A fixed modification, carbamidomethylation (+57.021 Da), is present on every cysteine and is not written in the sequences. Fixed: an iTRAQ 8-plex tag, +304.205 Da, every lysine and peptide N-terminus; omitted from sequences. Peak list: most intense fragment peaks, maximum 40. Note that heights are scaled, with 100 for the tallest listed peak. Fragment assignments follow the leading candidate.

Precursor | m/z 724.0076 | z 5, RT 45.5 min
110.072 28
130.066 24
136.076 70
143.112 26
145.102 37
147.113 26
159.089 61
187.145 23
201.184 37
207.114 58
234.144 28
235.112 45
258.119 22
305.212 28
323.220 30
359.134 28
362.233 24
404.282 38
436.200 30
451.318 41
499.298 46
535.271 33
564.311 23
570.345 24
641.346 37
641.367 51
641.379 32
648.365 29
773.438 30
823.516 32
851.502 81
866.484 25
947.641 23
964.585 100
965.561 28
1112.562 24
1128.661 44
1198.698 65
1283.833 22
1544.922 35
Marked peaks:
110.072  immonium H
136.076  immonium Y
159.089  immonium W
305.212  intact tag
362.233  b1
451.318  y1
499.298  b2
641.367  b4
851.502  b6
947.641  y5
964.585  b7
1198.698  b9
1544.922  y10
Hits:
1) GHAAPILYAVWAEAGFLPEEELLNLRK: 0.90
Elemental formula: C155[13C]14H263N41[15N]2O44; Precursor mass error: -1.6 ppm; Source protein: Transketolase (TKT, A0ABI7YVR3); Organism: Felis catus; Neutral mass: 3615.002 Da; Residues whose order the peaks leave open: P5-I6, Y8-A9, V10-L17, P18-L22, L23-R26

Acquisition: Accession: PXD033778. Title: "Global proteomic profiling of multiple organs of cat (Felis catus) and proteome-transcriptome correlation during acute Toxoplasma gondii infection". This sample is of Felis catus origin. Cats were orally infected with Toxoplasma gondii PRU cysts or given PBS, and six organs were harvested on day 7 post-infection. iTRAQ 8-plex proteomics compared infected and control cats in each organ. Recorded for this sample: time: 7 days post-infection. Digestion was done with trypsin. For these measurements the instrument was TripleTOF 5600.